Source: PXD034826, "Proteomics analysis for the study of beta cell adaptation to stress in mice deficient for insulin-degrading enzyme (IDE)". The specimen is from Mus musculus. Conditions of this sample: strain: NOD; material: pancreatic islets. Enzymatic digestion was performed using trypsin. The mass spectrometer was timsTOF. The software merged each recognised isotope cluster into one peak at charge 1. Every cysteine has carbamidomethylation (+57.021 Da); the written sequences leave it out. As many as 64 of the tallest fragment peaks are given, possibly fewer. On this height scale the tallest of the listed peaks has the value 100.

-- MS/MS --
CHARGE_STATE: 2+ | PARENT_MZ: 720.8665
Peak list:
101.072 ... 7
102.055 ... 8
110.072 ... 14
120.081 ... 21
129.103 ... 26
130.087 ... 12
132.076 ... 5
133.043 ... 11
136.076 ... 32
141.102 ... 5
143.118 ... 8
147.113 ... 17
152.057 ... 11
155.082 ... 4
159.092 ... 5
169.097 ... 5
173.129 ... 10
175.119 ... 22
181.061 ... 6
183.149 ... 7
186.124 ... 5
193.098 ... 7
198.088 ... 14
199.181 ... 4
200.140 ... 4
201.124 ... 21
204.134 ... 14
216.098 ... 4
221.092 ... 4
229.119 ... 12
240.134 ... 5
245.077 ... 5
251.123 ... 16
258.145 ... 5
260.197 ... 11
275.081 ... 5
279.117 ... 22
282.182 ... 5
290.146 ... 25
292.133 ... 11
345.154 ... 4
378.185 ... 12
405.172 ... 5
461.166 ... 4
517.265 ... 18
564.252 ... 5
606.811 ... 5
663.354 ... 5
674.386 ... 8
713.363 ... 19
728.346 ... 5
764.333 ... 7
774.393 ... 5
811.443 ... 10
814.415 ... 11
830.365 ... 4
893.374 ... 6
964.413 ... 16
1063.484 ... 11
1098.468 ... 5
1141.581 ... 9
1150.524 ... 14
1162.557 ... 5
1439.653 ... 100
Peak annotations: -
Best hit: no reliable match
Precursor neutral mass: 1439.718 Da